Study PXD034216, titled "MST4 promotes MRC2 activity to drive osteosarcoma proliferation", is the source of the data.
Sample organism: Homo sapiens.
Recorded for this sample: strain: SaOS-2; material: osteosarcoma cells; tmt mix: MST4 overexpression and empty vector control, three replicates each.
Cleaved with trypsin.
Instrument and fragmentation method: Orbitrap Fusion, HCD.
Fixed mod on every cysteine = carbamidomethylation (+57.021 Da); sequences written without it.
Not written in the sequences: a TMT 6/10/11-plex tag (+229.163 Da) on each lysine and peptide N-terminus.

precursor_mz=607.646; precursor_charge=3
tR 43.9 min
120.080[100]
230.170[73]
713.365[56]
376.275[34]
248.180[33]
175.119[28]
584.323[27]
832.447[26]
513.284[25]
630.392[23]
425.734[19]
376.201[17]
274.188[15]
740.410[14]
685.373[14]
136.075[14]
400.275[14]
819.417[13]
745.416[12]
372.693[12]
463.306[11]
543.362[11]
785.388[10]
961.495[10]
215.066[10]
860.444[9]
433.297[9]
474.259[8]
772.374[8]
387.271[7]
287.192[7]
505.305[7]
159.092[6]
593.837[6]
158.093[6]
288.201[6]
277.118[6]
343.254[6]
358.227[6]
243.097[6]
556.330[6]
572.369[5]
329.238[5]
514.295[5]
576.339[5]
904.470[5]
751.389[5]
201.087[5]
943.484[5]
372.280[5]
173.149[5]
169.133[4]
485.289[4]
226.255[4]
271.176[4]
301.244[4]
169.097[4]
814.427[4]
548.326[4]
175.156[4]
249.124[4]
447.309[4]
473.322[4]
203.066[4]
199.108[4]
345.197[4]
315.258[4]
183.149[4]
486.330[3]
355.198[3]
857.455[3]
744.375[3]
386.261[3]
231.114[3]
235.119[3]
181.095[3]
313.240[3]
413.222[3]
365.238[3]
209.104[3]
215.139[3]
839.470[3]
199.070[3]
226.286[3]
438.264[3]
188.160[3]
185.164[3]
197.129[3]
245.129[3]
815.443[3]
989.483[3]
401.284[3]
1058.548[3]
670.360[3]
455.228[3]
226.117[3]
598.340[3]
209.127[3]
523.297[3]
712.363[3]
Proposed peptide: GPEAEFESDSGVVLR
Match confidence: very high
Chemical formula: C76[13C]4H126N19[15N]O28
Matched intensity: 49%
Backbone bonds with an ion: 12 of 14
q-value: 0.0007
Peak assignments: 175.119 y1+, 288.201 y2+, 387.271 y3+, 543.362 y5+, 630.392 y6+, 745.416 y7+, 832.447 y8+, 961.495 y9+, 287.192 b1+, 513.284 b3+, 584.323 b4+, 713.365 b5+, 860.444 b6+, 989.483 b7+, 158.093 y1-NH3+, 271.176 y2-NH3+, 943.484 y9-H2O+, 485.289 a3+, 556.330 a4+, 685.373 a5+, 120.080 immonium F, 230.170 whole tag